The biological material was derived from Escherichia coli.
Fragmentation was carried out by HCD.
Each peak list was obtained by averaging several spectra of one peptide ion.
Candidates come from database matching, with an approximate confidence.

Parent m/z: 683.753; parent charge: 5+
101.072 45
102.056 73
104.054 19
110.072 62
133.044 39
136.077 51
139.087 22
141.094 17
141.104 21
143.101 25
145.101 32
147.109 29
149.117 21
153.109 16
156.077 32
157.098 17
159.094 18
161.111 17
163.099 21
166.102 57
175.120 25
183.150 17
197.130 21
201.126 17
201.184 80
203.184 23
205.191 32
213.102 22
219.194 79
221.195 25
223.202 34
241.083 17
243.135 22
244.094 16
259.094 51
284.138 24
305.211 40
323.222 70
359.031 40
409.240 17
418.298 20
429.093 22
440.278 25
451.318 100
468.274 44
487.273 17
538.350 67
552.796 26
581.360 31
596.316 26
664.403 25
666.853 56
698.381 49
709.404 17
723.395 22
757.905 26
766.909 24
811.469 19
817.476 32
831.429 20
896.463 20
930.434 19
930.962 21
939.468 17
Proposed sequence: [iTRAQ8plex]-PLFSSHMIDLSEESLQENIEIC[Carbamidomethyl]SK[iTRAQ8plex], probability 90%
Modifications: an iTRAQ 8-plex tag on the N-terminus, carbamidomethylation on C22 and an iTRAQ 8-plex tag on K24; Formula: C134[13C]14H240N36[15N]2O49S2; Matched intensity: 35%; Backbone bonds with an ion: 11 of 23; Protein: Fructose-bisphosphate aldolase class 2 (fbaA, P0AB71); Residues: 137-160; Organism: Escherichia coli; Order taken from the database: P1-H6, I8-D9, E13-S14, L15-E20
Peaks accounted for:
451.318: y1
538.350: y2
698.381: y3
811.469: y4
487.273: b6(2+)
552.796: b7(2+)
666.853: b9(2+)
723.395: b10(2+)
766.909: b11(2+)
831.429: b12(2+)
939.468: b14(2+)
757.905: b11-H2O(2+)
101.072: immonium Q
102.056: immonium E
104.054: immonium M
110.072: immonium H
133.044: immonium C(cam)
305.211: tag ion